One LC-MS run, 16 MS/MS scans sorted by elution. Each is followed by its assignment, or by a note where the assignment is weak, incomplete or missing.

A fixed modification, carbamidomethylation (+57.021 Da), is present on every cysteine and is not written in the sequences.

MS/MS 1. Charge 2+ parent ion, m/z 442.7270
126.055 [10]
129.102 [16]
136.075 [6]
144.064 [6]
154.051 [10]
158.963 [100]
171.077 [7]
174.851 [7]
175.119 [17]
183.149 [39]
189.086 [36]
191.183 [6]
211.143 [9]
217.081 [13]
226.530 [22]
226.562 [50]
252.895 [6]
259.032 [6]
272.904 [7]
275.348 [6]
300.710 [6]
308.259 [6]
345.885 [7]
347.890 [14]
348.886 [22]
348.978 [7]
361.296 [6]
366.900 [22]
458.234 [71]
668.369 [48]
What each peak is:
175.119	y_1
458.234	y_4
668.369	y_6
217.081	b_2
189.086	a_2
Peptide: SEPIPGER
Probability: 0.85

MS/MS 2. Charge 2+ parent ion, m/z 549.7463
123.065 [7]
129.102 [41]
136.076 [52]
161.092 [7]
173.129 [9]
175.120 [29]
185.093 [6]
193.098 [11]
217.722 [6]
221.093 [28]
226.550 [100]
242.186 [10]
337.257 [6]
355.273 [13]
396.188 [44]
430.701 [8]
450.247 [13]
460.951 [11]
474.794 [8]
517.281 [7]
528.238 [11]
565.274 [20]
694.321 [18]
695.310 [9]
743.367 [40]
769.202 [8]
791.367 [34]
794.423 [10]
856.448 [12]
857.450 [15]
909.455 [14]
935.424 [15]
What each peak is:
175.120	y_1
450.247	y_3
565.274	y_4
694.321	y_5
791.367	y_6
396.188	y_6++
935.424	y_8
221.093	b_2
430.701	y_7-H2O++
193.098	a_2
185.093	internal-SP
136.076	Imm-Y
Peptide: YGSPEDFQR
Probability: 0.99

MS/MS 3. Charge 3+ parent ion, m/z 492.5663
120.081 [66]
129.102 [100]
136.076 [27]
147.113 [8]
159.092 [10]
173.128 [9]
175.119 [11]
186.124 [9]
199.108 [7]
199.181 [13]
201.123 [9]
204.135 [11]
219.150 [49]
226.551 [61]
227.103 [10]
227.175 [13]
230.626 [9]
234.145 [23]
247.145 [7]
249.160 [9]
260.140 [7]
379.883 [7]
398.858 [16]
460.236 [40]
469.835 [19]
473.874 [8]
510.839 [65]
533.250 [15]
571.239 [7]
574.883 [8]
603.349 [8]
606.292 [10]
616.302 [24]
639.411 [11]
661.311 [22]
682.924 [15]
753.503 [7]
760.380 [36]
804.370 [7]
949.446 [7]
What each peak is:
147.113	y_1
234.145	y_2
460.236	y_4
230.626	y_4++
804.370	y_8
260.140	b_2
129.102	y_1-H2O
159.092	Imm-W
Peptide: MKWPEGTADPESK
Probability: 0.90

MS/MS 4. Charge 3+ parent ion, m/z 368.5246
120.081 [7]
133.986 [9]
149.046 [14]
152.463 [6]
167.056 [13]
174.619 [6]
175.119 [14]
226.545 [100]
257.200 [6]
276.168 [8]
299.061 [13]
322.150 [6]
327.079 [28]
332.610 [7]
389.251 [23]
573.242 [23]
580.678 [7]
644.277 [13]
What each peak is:
175.119	y_1
276.168	y_2
389.251	y_3
573.242	b_4
644.277	b_5
Peptide: DRWDAALTR
Probability: 0.99

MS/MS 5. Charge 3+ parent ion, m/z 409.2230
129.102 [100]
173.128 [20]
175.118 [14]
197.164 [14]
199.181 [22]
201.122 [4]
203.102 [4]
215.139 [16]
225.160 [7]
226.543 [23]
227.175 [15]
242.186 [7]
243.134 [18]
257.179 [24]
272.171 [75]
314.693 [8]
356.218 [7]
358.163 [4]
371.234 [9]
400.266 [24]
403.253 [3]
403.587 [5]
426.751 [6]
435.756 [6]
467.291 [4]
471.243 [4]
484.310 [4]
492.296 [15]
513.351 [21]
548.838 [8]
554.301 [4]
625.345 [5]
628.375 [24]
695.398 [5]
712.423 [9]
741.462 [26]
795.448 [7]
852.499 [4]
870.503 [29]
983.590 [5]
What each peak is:
175.118	y_1
554.301	y_4
625.345	y_5
795.448	y_7
201.122	b_2
173.128	a_2
Peptide: SLTEGLAHELR
Probability: 0.90
Likely also present: KLLELDLKPR [z=3] - b_2 242.186, y_2 272.171, y_3 400.266, b_4 484.310, y_4 513.351, y_5 628.375, b_6 712.423, y_6 741.462, y_7 870.503, y_8 983.590

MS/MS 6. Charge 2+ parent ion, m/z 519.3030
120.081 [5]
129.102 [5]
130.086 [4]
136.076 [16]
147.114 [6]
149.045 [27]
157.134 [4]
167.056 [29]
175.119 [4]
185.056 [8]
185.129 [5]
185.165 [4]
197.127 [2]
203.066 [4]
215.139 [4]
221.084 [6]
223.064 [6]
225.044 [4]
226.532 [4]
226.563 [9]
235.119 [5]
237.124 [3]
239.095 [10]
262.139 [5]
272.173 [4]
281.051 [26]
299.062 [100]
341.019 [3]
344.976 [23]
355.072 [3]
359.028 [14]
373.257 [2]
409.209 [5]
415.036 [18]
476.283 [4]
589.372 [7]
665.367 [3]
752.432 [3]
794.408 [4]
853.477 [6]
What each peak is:
175.119	y_1
476.283	y_4
589.372	y_5
752.432	y_6
853.477	y_7
185.129	b_2
157.134	a_2
136.076	Imm-Y
Peptide: LATYITTVR
Probability: 0.90

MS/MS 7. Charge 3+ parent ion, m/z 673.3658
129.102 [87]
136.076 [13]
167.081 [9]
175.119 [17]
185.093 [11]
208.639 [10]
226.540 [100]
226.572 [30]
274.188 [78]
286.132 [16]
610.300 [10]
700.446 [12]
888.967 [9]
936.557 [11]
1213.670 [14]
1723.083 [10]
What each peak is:
175.119	y_1
274.188	y_2
700.446	y_6
936.557	y_8
1213.670	y_10
888.967	y_15++
610.300	b_10++
136.076	Imm-Y
Peptide: IKSNAQYNYHVVVIDVR
Probability: 0.90

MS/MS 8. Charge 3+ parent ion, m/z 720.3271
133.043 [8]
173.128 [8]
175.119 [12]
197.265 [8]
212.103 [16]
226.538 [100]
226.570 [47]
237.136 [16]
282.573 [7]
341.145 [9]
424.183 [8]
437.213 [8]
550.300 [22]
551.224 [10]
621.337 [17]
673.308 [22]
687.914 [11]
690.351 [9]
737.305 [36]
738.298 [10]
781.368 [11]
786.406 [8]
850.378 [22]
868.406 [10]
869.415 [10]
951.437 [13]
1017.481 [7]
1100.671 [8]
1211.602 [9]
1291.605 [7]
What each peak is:
175.119	y_1
551.224	y_4
737.305	y_5
850.378	y_6
951.437	y_7
237.136	b_2
437.213	b_4
550.300	b_5
621.337	b_6
781.368	b_7
868.406	b_8
673.308	y_5-CH4SO
341.145	internal-PNE
133.043	Imm-C(cam)
869.415	b_8 iso1
Peptide: HVAELACSPNETIWNM[Oxidation]DR
Probability: 0.99

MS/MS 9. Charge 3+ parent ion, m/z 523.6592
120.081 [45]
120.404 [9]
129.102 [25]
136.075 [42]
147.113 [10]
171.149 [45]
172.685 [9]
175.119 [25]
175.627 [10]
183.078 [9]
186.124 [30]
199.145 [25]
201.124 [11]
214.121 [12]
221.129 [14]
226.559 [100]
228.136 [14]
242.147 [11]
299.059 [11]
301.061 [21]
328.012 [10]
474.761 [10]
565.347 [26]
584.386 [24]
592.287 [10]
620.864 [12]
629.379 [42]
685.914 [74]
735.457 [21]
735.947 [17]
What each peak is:
175.119	y_1
565.347	y_9++
629.379	y_10++
685.914	y_11++
735.457	y_12++
199.145	b_2
620.864	y_10-NH3++
171.149	a_2
228.136	internal-NI
136.075	Imm-Y
Peptide: VVIQYNIVRPVLR
Probability: 0.90

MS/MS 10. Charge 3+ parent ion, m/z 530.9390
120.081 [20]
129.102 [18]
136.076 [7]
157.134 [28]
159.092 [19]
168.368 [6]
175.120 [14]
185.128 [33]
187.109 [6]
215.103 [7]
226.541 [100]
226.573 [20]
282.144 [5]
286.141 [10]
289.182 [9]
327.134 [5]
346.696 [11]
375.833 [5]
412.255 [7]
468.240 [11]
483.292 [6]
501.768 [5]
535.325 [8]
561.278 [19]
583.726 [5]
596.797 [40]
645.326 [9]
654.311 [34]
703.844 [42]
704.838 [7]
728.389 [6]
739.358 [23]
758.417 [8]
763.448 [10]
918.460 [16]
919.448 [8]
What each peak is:
175.120	y_1
289.182	y_4++
346.696	y_5++
468.240	y_8++
561.278	y_9++
596.797	y_10++
654.311	y_11++
703.844	y_12++
739.358	y_13++
185.128	b_2
157.134	a_2
187.109	internal-VD-CO
215.103	internal-VD
286.141	internal-AVD
120.081	Imm-F
159.092	Imm-W
Peptide: LAVDAWGADDRFVR
Probability: 0.99

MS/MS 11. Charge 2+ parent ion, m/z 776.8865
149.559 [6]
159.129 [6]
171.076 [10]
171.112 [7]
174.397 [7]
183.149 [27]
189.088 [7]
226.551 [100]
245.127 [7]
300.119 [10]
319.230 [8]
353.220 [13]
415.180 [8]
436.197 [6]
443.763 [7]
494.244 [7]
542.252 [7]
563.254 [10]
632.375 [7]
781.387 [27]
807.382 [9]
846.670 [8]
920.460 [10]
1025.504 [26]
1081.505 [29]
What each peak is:
781.387	y_7
1025.504	y_9
189.088	b_2
415.180	b_4
171.076	b_2-H2O
300.119	b_3-H2O
563.254	internal-PEAHQ
Peptide: TSEPIPFPEAHQLS
Probability: 0.90

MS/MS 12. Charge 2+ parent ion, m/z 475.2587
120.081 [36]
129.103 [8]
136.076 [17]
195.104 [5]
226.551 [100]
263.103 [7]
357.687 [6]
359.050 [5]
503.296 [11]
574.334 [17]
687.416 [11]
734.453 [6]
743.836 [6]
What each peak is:
503.296	y_5
574.334	y_6
687.416	y_7
263.103	b_2
120.081	Imm-F
Peptide: FDLAGLTGR
Probability: 0.90

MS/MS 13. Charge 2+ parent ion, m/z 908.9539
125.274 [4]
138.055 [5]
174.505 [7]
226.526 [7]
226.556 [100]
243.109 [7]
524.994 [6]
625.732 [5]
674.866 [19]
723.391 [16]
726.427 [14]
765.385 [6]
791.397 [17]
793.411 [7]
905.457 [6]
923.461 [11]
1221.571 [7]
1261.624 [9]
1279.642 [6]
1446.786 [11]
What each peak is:
791.397	y_7
1261.624	y_11
243.109	b_2
Peptide: QNIAEIDEIPSTVEMK
Probability: 0.60

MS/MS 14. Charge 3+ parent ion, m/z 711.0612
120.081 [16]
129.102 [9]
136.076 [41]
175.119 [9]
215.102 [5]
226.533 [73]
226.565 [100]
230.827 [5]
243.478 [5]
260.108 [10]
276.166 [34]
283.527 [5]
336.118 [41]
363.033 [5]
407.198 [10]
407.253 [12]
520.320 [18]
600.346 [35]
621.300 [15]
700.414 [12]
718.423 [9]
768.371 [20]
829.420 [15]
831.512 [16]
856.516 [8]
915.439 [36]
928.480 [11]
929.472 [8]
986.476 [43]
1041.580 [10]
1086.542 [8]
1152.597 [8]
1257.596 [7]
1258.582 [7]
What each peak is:
175.119	y_1
600.346	y_5
829.420	y_7
928.480	y_8
1041.580	y_9
520.320	b_5
718.423	b_7
831.512	b_8
1152.597	y_10-NH3
700.414	b_7-H2O
407.253	b_8-H2O++
Peptide: HAVLVPTIMQLVNDPVTQR
Probability: 0.90
Likely also present: YGDVAFFVMDTR [z=2] - y_2 276.166, b_3 336.118, y_5 621.300, y_6 768.371, y_7 915.439, y_8 986.476, y_11 1257.596

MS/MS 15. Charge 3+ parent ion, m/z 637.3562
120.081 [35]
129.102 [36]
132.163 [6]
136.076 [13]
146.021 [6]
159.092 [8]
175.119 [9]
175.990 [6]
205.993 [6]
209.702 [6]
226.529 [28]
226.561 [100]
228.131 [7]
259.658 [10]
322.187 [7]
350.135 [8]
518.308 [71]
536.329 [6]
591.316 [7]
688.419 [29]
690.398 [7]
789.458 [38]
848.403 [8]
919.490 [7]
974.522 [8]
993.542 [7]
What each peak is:
175.119	y_1
322.187	y_2
518.308	y_4
259.658	y_4++
688.419	y_6
789.458	y_7
993.542	y_9
974.522	b_9
919.490	y_8-NH3
350.135	internal-YGE
120.081	Imm-F
136.076	Imm-Y
Peptide: VKYGELLNGFTGLPVFR
Probability: 0.90

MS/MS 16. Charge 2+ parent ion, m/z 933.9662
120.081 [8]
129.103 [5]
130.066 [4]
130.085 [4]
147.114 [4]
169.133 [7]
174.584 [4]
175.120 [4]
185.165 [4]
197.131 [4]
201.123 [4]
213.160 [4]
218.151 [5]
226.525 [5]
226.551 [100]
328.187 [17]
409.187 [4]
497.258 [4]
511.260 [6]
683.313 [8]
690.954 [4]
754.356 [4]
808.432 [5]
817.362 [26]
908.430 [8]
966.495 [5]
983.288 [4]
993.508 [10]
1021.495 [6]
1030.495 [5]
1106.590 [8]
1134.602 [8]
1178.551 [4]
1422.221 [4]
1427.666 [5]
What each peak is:
147.114	y_1
218.151	y_2
808.432	y_7
966.495	y_9
213.160	b_2
328.187	b_3
129.103	y_1-H2O
130.085	y_1-NH3
201.123	y_2-NH3
185.165	a_2
120.081	Imm-F
Peptide: VLDIGCGWGTLCAFVAK
Probability: 0.90

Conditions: The sample is from Fomitopsis pinicola. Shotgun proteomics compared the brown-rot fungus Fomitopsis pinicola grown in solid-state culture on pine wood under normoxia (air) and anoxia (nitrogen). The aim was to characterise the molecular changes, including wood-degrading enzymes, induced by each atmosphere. The protein sample was treated with trypsin for digestion. Instrument = Orbitrap Exploris 480.